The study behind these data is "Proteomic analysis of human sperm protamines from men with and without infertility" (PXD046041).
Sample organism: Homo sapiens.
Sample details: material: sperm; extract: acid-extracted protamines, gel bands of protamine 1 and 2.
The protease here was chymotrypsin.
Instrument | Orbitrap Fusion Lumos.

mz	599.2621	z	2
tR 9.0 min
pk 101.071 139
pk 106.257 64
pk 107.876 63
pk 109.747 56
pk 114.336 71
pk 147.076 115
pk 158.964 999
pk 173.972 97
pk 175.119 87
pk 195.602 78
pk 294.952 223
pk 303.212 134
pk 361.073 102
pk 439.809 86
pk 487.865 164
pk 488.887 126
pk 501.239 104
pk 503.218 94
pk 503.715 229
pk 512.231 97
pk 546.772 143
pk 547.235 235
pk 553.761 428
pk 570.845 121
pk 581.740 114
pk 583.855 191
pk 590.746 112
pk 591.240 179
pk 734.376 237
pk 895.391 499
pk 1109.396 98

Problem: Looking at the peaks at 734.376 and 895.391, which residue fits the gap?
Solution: Between the peaks lies a gap of 161.015, matching cysteine (C) with carboxymethylation, for which the residue mass is 161.015.

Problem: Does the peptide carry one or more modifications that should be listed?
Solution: Yes. What should be reported: carboxymethylation on C4.

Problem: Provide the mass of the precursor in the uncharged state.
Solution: With 1.00728 as the proton mass, (m/z − 1.00728) × 2 = 1196.510 Da.

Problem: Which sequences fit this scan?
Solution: SSQC(+58.01)SNTEKR, 0.99

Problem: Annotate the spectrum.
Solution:
- 101.071: imm. Q
- 147.076: a2
- 175.119: y1
- 303.212: y2
- 503.218: y8-H2O 2+
- 503.715: y8-NH3 2+
- 512.231: y8 2+
- 547.235: y9-NH3 2+
- 590.746: precursor-NH3 2+
- 734.376: y6
- 895.391: y7

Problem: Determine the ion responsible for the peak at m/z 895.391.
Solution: The peak at m/z 895.391 is the ion y7, which here means the last 7 residues (CSNTEKR), charge 1+.